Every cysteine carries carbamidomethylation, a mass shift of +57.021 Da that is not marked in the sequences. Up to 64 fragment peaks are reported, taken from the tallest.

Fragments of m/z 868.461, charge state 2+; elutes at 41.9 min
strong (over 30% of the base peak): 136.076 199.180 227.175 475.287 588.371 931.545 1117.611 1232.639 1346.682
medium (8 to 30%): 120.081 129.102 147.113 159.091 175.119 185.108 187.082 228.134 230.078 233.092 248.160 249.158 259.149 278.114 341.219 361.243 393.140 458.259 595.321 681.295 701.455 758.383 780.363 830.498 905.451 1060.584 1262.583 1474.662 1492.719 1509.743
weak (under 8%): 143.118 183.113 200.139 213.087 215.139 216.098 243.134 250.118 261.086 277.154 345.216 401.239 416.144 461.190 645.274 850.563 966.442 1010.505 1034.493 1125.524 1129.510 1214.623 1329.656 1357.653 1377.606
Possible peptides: {"ILYNDGETEILNLTK": "99%"}
Mods: none; Chemical formula: C77H126N18O27; Bonds covered: 13 of 14; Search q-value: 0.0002; Protein match: Uncharacterized protein (LOC112275526, A0A7I4CH93)
Ions assigned:
129.102 → y1-H2O
136.076 → imm(Y)
147.113 → y1
199.180 → a2
200.139 → internal LN-CO
215.139 → internal LT
227.175 → b2
228.134 → internal LN
230.078 → internal ND
243.134 → internal EI
248.160 → y2
249.158 → internal LY-CO
250.118 → internal YN-CO
277.154 → internal LY
278.114 → internal YN
341.219 → internal ILN
361.243 → y3
393.140 → internal YND
416.144 → internal NDGE
458.259 → y4-NH3
475.287 → y4
588.371 → y5
701.455 → y6
830.498 → y7
931.545 → y8
1060.584 → y9
1117.611 → y10
1214.623 → y11-H2O
1232.639 → y11
1329.656 → y12-NH3
1346.682 → y12
1357.653 → b12-H2O
1492.719 → y13-NH3
1509.743 → y13

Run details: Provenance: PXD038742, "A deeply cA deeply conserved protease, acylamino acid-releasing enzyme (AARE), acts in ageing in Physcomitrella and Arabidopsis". The sample: organism: Physcomitrella patens. Protease: trypsin. Instrument = Q Exactive.